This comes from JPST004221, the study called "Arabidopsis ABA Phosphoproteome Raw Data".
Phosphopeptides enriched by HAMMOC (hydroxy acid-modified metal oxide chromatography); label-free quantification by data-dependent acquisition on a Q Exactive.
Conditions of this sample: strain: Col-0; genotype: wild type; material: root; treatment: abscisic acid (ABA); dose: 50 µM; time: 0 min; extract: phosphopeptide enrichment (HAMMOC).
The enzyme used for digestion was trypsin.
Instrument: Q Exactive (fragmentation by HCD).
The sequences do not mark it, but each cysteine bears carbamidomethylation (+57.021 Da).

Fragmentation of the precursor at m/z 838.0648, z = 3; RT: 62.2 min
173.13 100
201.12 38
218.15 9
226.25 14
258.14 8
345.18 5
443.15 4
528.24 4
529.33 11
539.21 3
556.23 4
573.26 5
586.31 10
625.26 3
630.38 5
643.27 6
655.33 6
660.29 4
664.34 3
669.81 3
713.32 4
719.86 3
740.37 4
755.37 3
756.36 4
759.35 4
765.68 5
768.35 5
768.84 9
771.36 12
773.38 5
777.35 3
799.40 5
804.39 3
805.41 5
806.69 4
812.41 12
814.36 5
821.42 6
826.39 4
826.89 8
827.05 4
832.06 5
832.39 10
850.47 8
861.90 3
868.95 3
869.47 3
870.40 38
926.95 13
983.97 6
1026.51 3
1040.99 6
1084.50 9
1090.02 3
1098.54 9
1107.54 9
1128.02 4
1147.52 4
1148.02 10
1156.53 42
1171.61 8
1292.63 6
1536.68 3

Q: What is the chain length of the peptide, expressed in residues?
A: 24 residues in total.

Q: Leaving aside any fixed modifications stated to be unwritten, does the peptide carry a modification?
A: Yes. Modification entry: phosphorylation on S13.

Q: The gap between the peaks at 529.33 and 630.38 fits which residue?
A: A difference of 101.05 is observed; it matches threonine (T), residue mass 101.05.

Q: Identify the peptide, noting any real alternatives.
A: TVGSSNNISVQSS[Phospho]PSHGYTPTIAK (confidence 0.95)

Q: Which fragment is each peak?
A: 173.13 [a2]; 201.12 [b2]; 218.15 [y2]; 258.14 [b3]; 345.18 [b4]; 528.24 [b6-H2O]; 529.33 [y5]; 586.31 [y11++]; 630.38 [y6]; 643.27 [b7-NH3]; 660.29 [b7]; 664.34 [y13-H3PO4++]; 669.81 [y12++]; 713.32 [y13++]; 755.37 [b8-H2O]; 756.36 [b8-NH3]; 768.35 [y14-H2O++]; 768.84 [y14-NH3++]; 771.36 [y22+++]; 773.38 [b8]; 777.35 [y14++]; 805.41 [parent-H3PO4+++]; 821.42 [y16-H3PO4++]; 826.89 [y15++]; 832.06 [parent-H2O+++]; 832.39 [parent-NH3+++]; 850.47 [y8]; 861.90 [y16-NH3++]; 870.40 [y16++]; 926.95 [y17++]; 983.97 [y18++]; 1040.99 [y19++]; 1084.50 [y20++]; 1107.54 [y22-H3PO4++]; 1128.02 [y21++]; 1147.52 [y22-H2O++]; 1148.02 [b22++]; 1156.53 [y22++]; 1171.61 [y11]; 1536.68 [y14-NH3]